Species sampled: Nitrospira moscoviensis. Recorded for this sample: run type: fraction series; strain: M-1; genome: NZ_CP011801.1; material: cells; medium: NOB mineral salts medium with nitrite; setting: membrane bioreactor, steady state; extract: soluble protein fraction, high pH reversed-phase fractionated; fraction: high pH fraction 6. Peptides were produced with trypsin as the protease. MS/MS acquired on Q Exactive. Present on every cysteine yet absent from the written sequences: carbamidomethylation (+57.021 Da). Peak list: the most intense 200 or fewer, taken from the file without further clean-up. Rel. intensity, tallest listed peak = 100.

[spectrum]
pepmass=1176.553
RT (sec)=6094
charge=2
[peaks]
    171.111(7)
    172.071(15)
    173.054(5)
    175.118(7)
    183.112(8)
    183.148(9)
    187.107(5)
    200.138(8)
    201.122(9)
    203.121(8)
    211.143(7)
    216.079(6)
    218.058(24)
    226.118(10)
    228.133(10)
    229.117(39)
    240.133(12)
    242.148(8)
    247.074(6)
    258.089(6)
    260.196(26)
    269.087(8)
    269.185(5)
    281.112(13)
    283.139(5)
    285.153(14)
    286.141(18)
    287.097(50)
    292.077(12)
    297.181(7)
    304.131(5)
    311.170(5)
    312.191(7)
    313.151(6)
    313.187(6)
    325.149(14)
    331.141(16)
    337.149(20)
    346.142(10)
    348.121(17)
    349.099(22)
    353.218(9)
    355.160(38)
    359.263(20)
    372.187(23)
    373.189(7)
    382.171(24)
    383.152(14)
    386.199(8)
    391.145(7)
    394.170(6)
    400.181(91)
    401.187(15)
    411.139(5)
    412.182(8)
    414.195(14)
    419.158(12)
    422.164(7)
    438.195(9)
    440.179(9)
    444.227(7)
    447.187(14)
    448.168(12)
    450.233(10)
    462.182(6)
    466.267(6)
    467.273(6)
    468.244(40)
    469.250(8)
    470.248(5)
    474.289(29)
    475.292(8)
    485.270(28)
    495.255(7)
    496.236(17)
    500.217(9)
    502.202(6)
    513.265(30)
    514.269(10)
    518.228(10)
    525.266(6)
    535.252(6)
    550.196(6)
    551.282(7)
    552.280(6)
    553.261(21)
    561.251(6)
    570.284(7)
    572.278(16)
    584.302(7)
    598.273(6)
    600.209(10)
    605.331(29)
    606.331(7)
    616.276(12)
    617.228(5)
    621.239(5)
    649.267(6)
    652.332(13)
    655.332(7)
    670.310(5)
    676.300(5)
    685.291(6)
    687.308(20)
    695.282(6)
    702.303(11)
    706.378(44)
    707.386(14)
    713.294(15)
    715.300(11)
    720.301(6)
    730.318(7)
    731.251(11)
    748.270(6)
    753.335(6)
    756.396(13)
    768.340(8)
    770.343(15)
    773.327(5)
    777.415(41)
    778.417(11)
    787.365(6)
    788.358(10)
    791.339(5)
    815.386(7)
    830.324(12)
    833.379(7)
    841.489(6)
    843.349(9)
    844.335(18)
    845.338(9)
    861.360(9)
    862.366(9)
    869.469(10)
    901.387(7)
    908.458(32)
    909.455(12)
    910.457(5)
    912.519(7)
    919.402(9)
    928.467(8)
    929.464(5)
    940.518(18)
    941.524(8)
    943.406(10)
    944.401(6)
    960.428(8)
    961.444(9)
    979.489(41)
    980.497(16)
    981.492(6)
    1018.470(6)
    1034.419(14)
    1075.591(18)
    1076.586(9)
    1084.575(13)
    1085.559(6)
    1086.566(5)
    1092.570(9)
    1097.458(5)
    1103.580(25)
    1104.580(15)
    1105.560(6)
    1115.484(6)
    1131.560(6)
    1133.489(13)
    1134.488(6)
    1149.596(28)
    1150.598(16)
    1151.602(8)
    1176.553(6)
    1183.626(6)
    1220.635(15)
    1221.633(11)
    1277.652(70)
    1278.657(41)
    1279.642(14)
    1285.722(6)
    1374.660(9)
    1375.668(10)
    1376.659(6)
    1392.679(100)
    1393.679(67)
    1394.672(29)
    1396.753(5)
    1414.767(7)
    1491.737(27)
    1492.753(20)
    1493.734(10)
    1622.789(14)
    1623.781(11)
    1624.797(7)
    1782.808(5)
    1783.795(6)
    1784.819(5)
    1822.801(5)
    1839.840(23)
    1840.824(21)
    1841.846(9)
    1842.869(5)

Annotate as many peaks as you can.
y14: 1392.68
b4: 400.18
y13: 1277.65
y14 13C: 1393.68
internal DGN: 287.10
y6: 706.38
y13 13C: 1278.66
y7: 777.42
y9: 979.49
b2: 229.12
y8: 908.46
b5: 513.27
y14 13C2: 1394.67
y5: 605.33
y4: 474.29
a5: 485.27
y11: 1149.60
y15: 1491.74
y2: 260.20
internal GC: 218.06
b4-H2O: 382.17
a4: 372.19
y18: 1839.84
internal GCM: 349.10
b6-NH3: 553.26
y15 13C: 1492.75
y3: 359.26
b8-NH3: 844.34
b3: 286.14
b5-NH3: 496.24
internal TMD: 348.12
internal IGC: 331.14
y11 13C: 1150.60
y9 13C: 980.50
b7-NH3: 713.29
y12: 1220.64
b4 13C: 401.19
internal GN: 172.07
internal GNI: 285.15
y16: 1622.79
b4-NH3: 383.15
y6 13C: 707.39
internal TMDV: 447.19
internal ATMD: 419.16
y8 13C: 909.46
internal GCMV: 448.17
internal CM: 292.08
y7 13C: 778.42
y12 13C: 1221.63
y16 13C: 1623.78
y14-H2O 13C: 1375.67
internal NI: 228.13
b5 13C: 514.27
internal MVN(deam): 346.14
b9-NH3: 943.41
b8 13C: 862.37
b8: 861.36
a2: 201.12
b8-H2O: 843.35
b8-NH3 13C: 845.34
y14-H2O: 1374.66
y10: 1092.57
y11 13C2: 1151.60
internal NI-CO: 200.14
b9: 960.43
internal AGL: 242.15
y4 13C: 475.29
internal GLAM: 373.19
y5 13C: 606.33
b6: 570.28
b7: 730.32
y16 13C2: 1624.80
b5-H2O: 495.26
internal CMV: 391.15
internal IG: 171.11
y9 13C2: 981.49
internal IGCM: 462.18
internal AGLA: 313.19
prec²⁺: 1176.55
b9-NH3 13C: 944.40
internal MD: 247.07
internal MAT: 304.13
y8 13C2: 910.46
y18-NH3: 1822.80
y17: 1782.81
internal DG: 173.05

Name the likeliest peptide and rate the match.
1. LDGNIGCMVN(deam)GAGLAMATMDVIK (99%)

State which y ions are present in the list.
y2, y3, y4, y5, y6, y7, y8, y9, y10, y11, y12, y13, y14, y15, y16, y17 and y18.

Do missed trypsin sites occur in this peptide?
Count: 0.

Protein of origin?
Succinate--CoA ligase [ADP-forming] subunit beta (sucC, A0A0K2G945), residues 258 to 280.

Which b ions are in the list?
b2, b3, b4, b5, b6, b7, b8 and b9.